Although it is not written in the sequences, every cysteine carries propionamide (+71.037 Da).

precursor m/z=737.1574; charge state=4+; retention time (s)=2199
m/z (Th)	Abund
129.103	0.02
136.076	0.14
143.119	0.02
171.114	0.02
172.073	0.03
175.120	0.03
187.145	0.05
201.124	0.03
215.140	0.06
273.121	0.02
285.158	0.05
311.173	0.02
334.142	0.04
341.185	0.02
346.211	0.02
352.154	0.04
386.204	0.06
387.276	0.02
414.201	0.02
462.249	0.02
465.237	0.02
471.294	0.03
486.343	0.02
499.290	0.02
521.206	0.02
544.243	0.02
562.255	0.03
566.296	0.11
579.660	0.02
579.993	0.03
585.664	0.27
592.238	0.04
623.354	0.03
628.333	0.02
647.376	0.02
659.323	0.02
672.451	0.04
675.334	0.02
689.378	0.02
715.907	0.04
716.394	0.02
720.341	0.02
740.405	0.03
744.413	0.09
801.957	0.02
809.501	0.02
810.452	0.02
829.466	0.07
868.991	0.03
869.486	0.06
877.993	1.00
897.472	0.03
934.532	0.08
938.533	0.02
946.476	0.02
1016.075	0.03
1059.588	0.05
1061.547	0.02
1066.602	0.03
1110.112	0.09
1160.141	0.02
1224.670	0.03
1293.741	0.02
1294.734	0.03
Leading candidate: LTNGIEVTSYIPGIGHNLQEHSVVLVR (0.99)
PTMs: none
Monoisotopic mass: 2944.5771 Da
Bond coverage: 20 of 26
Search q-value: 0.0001
Measured neutral mass: 2944.600 Da
Residues whose order the peaks leave open: L1-T2, N3-G4, G13-I14, N17-L18, S22-V23, L25-V26
Matched peaks:
* 136.08 = imm. Y
* 143.12 = int. GI-CO
* 171.11 = int. GI
* 172.07 = int. NG
* 175.12 = y1+
* 187.15 = a2+
* 201.12 = int. VT
* 215.14 = b2+
* 273.12 = int. TNG
* 285.16 = int. NGI
* 311.17 = b3-H2O+
* 334.14 = int. TSY-H2O
* 352.15 = int. TSY
* 386.20 = b4+
* 387.28 = y3+
* 414.20 = int. NGIE
* 462.25 = int. PGIGH
* 465.24 = int. TSYI
* 471.29 = a5+
* 486.34 = y4+
* 499.29 = b5+
* 585.66 = y16+++
* 623.35 = y17+++
* 628.33 = b6+
* 647.38 = y11++
* 672.45 = y6+
* 715.91 = y12++
* 740.41 = y20+++
* 744.41 = y13++
* 809.50 = y7+
* 810.45 = b8-H2O+
* 829.47 = y15++
* 868.99 = y16-H2O++
* 869.49 = y16-NH3++
* 877.99 = y16++
* 897.47 = b9-H2O+
* 934.53 = y17++
* 938.53 = y8+
* 1016.08 = y18++
* 1059.59 = y19++
* 1066.60 = y9+
* 1110.11 = y20++
* 1293.74 = y11+
* 1294.73 = y11+ iso1

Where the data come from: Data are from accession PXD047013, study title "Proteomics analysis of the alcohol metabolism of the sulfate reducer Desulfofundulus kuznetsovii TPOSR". Organism(s): Desulfofundulus sp. TPOSR. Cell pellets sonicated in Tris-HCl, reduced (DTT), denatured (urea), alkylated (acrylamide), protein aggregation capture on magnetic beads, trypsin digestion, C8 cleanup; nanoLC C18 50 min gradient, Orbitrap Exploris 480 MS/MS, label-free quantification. Sample conditions: strain: TPOSR (DSM 110707); genome: GCF_011393055.1; material: cells; treatment: lactate (20 mM) as electron donor; time: mid-exponential phase. Digestion: trypsin. The instrument was Orbitrap Exploris 480, and the fragmentation method was HCD.